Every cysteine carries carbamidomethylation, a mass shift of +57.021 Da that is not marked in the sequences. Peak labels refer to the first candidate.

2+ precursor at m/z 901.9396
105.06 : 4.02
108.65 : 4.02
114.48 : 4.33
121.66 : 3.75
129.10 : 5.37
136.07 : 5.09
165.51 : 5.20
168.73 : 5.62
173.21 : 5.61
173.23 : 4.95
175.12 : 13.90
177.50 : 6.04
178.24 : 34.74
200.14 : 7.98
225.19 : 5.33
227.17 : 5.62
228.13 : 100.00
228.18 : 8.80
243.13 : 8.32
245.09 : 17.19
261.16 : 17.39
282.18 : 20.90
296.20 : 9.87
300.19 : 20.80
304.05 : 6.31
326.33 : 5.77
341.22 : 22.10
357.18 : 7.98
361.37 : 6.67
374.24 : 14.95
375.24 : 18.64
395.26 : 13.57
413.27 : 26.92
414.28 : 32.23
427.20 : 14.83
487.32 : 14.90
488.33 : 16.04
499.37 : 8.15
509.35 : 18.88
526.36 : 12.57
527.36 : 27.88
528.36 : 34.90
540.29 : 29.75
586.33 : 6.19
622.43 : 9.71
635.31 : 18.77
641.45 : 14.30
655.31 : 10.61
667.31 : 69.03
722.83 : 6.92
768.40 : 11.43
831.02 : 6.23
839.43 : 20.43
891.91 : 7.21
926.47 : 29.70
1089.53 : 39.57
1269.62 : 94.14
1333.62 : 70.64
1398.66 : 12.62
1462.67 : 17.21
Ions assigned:
mz,ion
175.12,y1 +R
427.20,y3 +HD
540.29,y4 +I
655.31,y5 +D
768.40,y6 +L
839.43,y7 +A
926.47,y8 +S
1089.53,y9 +Y
1333.62,y11 +PM[Oxidation]
667.31,y11²⁺
1462.67,y12 +E
228.13,b2 +LN
341.22,b3 +I
1269.62,y11-CH4SO
635.31,y11-CH4SO²⁺
1398.66,y12-CH4SO
722.83,y12-H2O²⁺
200.14,a2
243.13,internal IE
245.09,internal PM[Oxidation]
357.18,internal NIE
136.07,immonium Y
Ranking:
  LNIEPM[Oxidation]YSALDIHDR [secure]
Modifications: oxidation on M6
Formula: C78H123N21O26S
Precursor error: -1.2 ppm
Share of listed intensity explained: 57%
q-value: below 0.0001
Observed mass: 1801.865 Da

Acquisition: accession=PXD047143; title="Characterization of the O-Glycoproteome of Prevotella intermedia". The material is from Prevotella intermedia ATCC 25611 = DSM 20706. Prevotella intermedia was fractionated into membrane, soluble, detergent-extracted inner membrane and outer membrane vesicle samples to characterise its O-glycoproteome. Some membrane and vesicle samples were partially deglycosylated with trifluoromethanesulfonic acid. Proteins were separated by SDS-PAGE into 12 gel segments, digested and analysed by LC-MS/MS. The sample: strain: ATCC 25611. The enzyme used for digestion was trypsin. MS instrument: Orbitrap Fusion Lumos.